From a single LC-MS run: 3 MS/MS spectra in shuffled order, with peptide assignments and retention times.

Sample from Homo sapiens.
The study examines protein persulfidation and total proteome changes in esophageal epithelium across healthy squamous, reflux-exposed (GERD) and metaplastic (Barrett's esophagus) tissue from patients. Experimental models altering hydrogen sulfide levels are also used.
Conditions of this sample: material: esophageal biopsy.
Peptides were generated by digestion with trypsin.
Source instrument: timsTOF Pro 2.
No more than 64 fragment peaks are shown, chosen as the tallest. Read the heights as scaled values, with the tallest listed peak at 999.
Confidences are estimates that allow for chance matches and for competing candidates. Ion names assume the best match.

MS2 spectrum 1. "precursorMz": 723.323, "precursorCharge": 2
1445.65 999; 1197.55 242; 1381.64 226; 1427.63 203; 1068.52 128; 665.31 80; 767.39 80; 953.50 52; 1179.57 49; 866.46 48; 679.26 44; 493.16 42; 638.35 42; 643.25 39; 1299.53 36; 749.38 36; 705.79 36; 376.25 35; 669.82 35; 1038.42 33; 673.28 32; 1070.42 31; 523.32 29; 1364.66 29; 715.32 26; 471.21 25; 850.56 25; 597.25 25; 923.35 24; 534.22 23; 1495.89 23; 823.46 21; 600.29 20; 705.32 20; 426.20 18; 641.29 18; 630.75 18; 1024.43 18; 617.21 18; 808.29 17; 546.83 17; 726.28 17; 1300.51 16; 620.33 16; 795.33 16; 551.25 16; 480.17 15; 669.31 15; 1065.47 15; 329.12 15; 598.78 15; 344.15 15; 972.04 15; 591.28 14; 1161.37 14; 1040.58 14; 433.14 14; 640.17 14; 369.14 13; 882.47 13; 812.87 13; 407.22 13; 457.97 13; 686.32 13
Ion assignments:
ion	m/z
y10	1197.55
y9	1068.52
y6	767.39
y8	953.50
y10-H2O	1179.57
y7	866.46
b6	679.26
b4	493.16
y5	638.35
b11	1299.53
y6-H2O	749.38
y3	376.25
b9	1070.42
y4	523.32
b7	808.29
y5-H2O	620.33
Best candidate: TM(+15.99)Q(+0.98)DSVEDFKTK - firm
Retention time: 27.5 min

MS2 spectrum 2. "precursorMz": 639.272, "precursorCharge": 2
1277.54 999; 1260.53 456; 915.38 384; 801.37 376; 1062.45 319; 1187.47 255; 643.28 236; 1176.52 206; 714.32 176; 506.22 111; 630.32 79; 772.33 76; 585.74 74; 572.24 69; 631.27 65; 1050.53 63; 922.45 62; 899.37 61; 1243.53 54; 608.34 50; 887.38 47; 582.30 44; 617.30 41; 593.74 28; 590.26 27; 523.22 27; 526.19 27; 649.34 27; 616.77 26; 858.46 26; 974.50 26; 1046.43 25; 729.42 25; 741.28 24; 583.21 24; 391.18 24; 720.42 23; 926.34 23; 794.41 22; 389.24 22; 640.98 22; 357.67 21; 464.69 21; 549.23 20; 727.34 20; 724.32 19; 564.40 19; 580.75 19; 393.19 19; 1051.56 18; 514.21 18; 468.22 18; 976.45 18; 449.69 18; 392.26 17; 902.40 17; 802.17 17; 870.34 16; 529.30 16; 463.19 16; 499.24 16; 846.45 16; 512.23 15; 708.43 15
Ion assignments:
ion	m/z
precursor	1277.54
y8	915.38
y9	1062.45
y5	643.28
y10	1176.52
y6	714.32
y4	506.22
b7	772.33
b8	887.38
y9-NH3++	523.22
y6++	357.67
y8-NH3++	449.69
b8-NH3	870.34
Best candidate: TNFNSAHDTDR - firm
Retention time: 27.5 min

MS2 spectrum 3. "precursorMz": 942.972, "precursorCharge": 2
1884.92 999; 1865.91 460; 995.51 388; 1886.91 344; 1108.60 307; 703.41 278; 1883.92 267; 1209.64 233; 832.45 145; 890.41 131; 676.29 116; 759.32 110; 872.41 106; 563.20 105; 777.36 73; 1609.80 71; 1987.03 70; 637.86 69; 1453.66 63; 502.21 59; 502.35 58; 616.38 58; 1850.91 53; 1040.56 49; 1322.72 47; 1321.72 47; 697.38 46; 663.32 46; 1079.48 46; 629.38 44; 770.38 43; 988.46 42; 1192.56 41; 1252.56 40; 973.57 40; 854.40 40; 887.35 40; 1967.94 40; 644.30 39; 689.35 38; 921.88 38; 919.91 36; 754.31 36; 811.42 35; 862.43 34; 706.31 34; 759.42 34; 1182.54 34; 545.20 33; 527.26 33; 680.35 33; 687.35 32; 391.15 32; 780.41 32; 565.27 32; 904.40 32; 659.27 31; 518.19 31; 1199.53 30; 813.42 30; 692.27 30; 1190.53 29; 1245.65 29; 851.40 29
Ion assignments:
ion	m/z
precursor	1884.92
y8	995.51
y9	1108.60
y6	703.41
y10	1209.64
y7	832.45
b8	890.41
b6	676.29
b7-H2O	759.32
b8-H2O	872.41
b5	563.20
y14	1609.80
y5	616.38
y11	1322.72
b10	1182.54
b5-H2O	545.20
b3	391.15
b6-NH3	659.27
Best candidate: FQDGDLTLYQ(+0.98)SNTILR - firm
Retention time: 93.0 min